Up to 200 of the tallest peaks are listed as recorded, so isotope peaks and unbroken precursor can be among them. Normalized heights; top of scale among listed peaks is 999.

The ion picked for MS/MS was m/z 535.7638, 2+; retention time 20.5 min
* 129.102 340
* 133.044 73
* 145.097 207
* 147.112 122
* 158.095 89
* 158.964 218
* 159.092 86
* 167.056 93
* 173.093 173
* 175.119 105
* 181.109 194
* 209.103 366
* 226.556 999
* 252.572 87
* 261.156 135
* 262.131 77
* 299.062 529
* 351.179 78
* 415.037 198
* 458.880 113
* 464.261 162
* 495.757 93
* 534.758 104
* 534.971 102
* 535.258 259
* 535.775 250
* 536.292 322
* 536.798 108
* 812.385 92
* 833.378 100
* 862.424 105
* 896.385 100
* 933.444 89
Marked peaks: 147.112 -> y(1), 261.156 -> y(2), 862.424 -> y(7), 209.103 -> b(2), 351.179 -> b(4), 464.261 -> b(5), 129.102 -> y(1)-H2O, 262.131 -> b(3)-H2O, 181.109 -> a(2), 133.044 -> Imm-C(cam), 159.092 -> Imm-W
Rank 1: HAAALWC[Carbamidomethyl]NK
Probability correct: 99%
Precursor error: +0.3 ppm
Matched intensity: 28%
Bond coverage: 5 of 8
Measured neutral mass: 1069.513 Da
Residues whose order the peaks leave open: H1-A2, W6-C7

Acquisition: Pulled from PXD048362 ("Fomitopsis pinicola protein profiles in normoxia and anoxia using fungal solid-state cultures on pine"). Source organism: Fomitopsis pinicola. Protease for the digest: trypsin. Which instrument? Orbitrap Exploris 480.